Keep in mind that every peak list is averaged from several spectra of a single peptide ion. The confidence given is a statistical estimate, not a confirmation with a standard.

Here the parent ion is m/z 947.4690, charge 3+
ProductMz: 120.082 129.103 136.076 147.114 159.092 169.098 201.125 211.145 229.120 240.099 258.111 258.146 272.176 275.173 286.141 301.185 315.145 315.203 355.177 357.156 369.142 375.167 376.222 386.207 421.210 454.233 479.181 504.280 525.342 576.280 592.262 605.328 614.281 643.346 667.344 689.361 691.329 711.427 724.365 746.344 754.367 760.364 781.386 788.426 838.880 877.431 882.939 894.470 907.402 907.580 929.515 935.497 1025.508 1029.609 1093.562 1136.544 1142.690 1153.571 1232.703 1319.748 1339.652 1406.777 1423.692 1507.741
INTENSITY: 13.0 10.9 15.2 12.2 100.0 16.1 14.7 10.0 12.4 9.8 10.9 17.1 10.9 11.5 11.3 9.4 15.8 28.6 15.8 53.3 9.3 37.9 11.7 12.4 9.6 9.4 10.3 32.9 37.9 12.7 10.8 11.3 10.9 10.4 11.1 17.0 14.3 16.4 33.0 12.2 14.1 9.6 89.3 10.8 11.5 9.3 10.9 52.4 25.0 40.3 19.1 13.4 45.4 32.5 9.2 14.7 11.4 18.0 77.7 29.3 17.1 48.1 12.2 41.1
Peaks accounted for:
ion	m/z
immonium W	159.092
y7	781.386
y8	894.470
y9	1025.508
y13	1507.741
y6	724.365
y4	504.280
y10	1153.571
a3	258.146
y11	1339.652
internal PA	169.098
internal PAW	355.177
internal WQ	315.145
immonium Y	136.076
y10-NH3	1136.544
a2	201.125
b6	691.329
y13 2+	754.367
b2	229.120
y3-NH3	386.207
y1	147.114
y2	275.173
b3	286.141
y5	667.344
y1-H2O	129.103
internal PAWQM	614.281
internal EGYE	479.181
b8	877.431
Suggested sequence: VEGYEISVAGNITPAWQMIGGYTQQK
Certainty: firm, 99%
PTMs: none
Chemical formula: C127H194N32O40S
Monoisotopic mass: 2839.3851 Da
Matched intensity: 49%
Cleavages seen: 15 of 25
Residues the ladder does not order: V1-E2, Y4-I6, S7-V8, A9-T13, P14-A15, T23-Q24

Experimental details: The biological material was derived from Escherichia coli. Precursor fragmentation: HCD.